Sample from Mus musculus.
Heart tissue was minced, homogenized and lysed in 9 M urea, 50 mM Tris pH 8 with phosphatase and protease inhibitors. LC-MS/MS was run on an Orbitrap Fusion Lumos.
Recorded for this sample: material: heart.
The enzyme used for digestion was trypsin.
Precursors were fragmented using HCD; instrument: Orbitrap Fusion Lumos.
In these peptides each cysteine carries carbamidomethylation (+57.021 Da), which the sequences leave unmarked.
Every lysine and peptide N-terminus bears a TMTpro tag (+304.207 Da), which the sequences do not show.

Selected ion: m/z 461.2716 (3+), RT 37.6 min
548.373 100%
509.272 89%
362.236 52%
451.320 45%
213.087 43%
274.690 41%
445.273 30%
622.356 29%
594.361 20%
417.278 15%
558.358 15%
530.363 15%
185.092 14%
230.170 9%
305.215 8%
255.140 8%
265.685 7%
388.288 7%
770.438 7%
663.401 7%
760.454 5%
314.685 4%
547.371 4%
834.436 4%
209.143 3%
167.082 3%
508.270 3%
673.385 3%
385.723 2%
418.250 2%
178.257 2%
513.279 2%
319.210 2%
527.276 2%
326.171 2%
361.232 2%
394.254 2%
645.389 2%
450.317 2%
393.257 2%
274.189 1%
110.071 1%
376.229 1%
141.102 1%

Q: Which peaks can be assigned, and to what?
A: 451.320 -> y1; 548.373 -> y2; 274.690 -> y2++; 663.401 -> y3; 760.454 -> y4; 362.236 -> b1; 509.272 -> b2; 622.356 -> b3; 834.436 -> b5; 530.363 -> y2-H2O; 645.389 -> y3-H2O; 445.273 -> b2-CH4SO; 558.358 -> b3-CH4SO; 770.438 -> b5-CH4SO; 594.361 -> a3; 185.092 -> internal PD-CO; 213.087 -> internal PD; 326.171 -> internal LPD; 305.215 -> intact tag

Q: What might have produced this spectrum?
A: GM[Oxidation]LPDPK
Reliability: 0.99

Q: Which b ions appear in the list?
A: b1, b2, b3 and b5.

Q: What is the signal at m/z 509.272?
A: m/z: 509.272 | Ion: b2 | Description: the first 2 residues (GM), charge 1+

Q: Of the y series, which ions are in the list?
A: y1, y2, y3 and y4.